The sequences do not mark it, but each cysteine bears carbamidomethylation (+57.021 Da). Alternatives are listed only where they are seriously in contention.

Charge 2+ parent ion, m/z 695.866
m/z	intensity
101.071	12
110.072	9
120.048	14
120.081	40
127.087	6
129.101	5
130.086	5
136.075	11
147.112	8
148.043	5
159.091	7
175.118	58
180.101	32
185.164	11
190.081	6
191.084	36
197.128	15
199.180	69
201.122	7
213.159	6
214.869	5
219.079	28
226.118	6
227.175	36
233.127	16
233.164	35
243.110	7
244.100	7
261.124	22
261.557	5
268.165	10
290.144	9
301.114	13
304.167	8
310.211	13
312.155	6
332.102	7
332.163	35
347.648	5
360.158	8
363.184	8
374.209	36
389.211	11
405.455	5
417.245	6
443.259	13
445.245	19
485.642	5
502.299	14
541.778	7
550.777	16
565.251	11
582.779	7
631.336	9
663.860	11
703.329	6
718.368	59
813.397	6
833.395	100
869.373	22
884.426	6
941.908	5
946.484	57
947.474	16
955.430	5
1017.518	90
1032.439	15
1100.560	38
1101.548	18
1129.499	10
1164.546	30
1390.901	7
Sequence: ILM[Oxidation]AIDSELVDR (prob. 99%)
PTMs: oxidation on M3
Formula: C59H103N15O21S
Calculated mass: 1389.7174 Da
Bonds covered: 10 of 11
Protein match: Exportin-T (XPOT, O43592)
Precursor neutral mass: 1389.717 Da
Stretches of unproven order: none
Annotation: y1 at 175.118, y2 at 290.144, y3 at 389.211, y4 at 502.299, y5 at 631.336, y6 at 718.368, y7 at 833.395, y8 at 946.484, y9 at 1017.518, y10 at 1164.546, y10++ at 582.779, b2 at 227.175, b3 at 374.209, b4 at 445.245, y10-CH4SO at 1100.560, y10-CH4SO++ at 550.777, b3-CH4SO at 310.211, a2 at 199.180, prec-CH4SO++ at 663.860, int. LV-CO at 185.164, int. M[Oxidation]A-CO at 191.084, int. LV at 213.159, int. M[Oxidation]A at 219.079, int. LM[Oxidation] at 261.124, int. LM[Oxidation]A at 332.163

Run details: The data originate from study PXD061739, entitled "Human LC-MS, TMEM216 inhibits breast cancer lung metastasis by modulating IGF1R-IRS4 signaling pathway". The sample is from Homo sapiens. Recorded for this sample: strain: 293FT; material: cells; genotype: Flag-TMEM216 expression; treatment: Flag pull-down, bait TMEM216; extract: anti-Flag affinity eluate, SDS-PAGE gel band. The digestion used trypsin. Run on Q Exactive, fragmented with HCD.